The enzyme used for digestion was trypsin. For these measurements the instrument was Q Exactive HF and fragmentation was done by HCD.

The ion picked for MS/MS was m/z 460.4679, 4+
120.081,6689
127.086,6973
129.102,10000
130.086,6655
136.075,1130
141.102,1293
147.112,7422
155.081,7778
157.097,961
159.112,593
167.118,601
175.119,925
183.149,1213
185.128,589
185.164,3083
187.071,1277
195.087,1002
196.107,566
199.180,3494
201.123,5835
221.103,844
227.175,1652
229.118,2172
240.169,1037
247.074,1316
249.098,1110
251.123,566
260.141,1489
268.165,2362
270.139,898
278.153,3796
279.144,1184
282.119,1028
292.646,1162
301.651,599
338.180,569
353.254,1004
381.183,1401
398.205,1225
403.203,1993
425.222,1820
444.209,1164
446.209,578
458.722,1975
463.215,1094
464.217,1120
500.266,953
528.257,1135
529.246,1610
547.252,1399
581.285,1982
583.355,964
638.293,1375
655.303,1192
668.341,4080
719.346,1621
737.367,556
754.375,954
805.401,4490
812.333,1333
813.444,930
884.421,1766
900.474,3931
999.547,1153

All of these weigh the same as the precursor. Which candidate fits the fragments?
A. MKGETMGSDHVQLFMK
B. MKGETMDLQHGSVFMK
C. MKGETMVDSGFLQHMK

Best fit: B
The counts of b and y ions that match are 7 for A, 10 for B and 6 for C.

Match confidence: confident, 99%
Ion assignments:
| m/z | ion |
|---|---|
| 147.112 | y1 |
| 278.153 | y2 |
| 425.222 | y3 |
| 668.341 | y6 |
| 805.401 | y7 |
| 403.203 | y7^2 |
| 581.285 | y10^2 |
| 260.141 | b2 |
| 446.209 | b4 |
| 547.252 | b5 |
| 129.102 | y1-H2O |
| 130.086 | y1-NH3 |
| 458.722 | y8-NH3^2 |
| 638.293 | y11-NH3^2 |
| 529.246 | b5-H2O |
| 282.119 | internal-HGS |
| 120.081 | Imm-F |
Probably co-isolated: GPLLVSTESHLVK (3+, m/z 460.60): b2 155.081, b3 268.165, y5 583.355, y7 813.444, y8 900.474, y9 999.547